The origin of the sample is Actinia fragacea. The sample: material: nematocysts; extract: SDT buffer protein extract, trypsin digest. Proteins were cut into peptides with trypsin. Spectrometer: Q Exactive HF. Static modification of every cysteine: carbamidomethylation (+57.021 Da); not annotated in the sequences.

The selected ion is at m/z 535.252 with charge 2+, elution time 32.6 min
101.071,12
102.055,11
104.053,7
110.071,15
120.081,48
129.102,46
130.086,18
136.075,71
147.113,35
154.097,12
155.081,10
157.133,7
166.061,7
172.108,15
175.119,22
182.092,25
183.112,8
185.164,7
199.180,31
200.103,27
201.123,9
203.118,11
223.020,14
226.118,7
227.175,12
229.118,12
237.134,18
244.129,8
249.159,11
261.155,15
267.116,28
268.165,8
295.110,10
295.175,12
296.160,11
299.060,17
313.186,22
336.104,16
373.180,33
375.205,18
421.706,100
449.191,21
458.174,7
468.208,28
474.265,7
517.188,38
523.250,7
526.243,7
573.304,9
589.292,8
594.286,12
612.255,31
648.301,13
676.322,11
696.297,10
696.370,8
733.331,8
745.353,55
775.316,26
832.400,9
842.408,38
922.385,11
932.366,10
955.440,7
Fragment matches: 147.113 is y1+; 261.155 is y2+; 523.250 is y4+; 594.286 is y5+; 200.103 is b2+; 129.102 is y1-H2O+; 130.086 is y1-NH3+; 244.129 is y2-NH3+; 182.092 is b2-H2O+; 101.071 is a1+; 172.108 is a2+; 526.243 is parent-H2O++; 102.055 is imm(E); 120.081 is imm(F)
Call: QAFEAFDNK
Conf.: very strong
Intensity explained: 24%; Bonds covered: 5 of 8; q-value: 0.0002; Order not shown by the fragments: Q1-A2, F3-E4, F6-D7